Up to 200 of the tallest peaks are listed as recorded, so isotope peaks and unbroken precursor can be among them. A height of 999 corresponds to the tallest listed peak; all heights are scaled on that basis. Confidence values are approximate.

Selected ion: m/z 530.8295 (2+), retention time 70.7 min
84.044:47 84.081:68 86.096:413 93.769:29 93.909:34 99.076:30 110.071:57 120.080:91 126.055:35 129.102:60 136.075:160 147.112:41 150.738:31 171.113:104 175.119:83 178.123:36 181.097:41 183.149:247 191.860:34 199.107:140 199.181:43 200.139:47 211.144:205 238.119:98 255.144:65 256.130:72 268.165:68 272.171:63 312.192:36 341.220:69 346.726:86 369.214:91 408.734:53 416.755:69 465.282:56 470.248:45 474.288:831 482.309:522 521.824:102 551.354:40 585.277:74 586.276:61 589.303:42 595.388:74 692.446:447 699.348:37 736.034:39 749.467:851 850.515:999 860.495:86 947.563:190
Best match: LPTGPLPLPR
Probability: 0.99
Could also be: n/a
Mods: none; Molecular formula: C50H85N13O12; Theoretical neutral mass: 1059.6441 Da; Precursor mass error: +0.4 ppm; Bond coverage: 8 of 9; Protein: Chromodomain helicase DNA binding protein CHD1/SWI2/SNF2 (TGME49_258240, S8F110); Location: 1840-1849; Taxon: Toxoplasma gondii; Observed mass: 1059.644 Da
Fragment annotation:
  850.515 y8
  749.467 y7
  474.288 y9^2
  482.309 y4
  692.446 y6
  86.096 imm(L/I)
  183.149 a2
  211.144 b2
  947.563 y9
  199.107 int PT
  171.113 int PT-CO
  521.824 p-H2O^2
  238.119 int PTG-H2O
  369.214 b4
  346.726 y6^2
  175.119 y1
  595.388 y5
  256.130 int PTG
  341.220 a4
  416.755 y8-H2O^2
  268.165 int GPL
  255.144 y2-NH3
  272.171 y2
  465.282 y4-NH3
  181.097 int PT-H2O
  312.192 b3

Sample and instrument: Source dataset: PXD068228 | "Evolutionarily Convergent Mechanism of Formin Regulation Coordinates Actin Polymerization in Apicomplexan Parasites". Sample: Toxoplasma gondii ME49. Conditions of this sample: strain: ME49; extract: in-gel tryptic digest. Digestion: trypsin. The peptides were measured on Orbitrap Eclipse.